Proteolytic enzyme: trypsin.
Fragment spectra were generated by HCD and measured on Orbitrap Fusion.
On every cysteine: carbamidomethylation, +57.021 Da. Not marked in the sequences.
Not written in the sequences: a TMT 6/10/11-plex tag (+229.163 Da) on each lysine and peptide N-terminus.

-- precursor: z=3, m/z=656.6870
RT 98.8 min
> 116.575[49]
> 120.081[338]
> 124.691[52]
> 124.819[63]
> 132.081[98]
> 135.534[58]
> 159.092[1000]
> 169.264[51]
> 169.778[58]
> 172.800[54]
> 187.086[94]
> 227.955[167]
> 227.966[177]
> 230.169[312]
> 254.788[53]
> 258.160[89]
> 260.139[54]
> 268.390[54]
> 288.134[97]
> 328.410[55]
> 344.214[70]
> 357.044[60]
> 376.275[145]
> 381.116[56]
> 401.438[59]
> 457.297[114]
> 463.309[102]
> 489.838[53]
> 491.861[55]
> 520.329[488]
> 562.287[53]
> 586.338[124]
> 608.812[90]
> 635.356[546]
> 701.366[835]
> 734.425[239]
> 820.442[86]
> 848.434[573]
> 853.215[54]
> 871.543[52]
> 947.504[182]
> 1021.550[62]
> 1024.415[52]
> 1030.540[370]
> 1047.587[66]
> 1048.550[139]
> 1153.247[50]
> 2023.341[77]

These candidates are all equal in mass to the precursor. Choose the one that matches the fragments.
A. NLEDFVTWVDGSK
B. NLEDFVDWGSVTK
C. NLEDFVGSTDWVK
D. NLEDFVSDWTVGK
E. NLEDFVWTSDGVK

It's A: NLEDFVTWVDGSK. The b and y ions that match come to 13 for A, 8 for B, 8 for C, 8 for D and 9 for E.

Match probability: 99%
Identified fragments:
imm F	120.081
imm W	159.092
tag ion	230.169
int TW-CO	260.139
int TW	288.134
b1	344.214
y1	376.275
b2	457.297
y2	463.309
y3	520.329
b3	586.338
y4	635.356
b4	701.366
y5	734.425
a5	820.442
b5	848.434
b6	947.504
y7	1021.550
b7-H2O	1030.540
b7	1048.550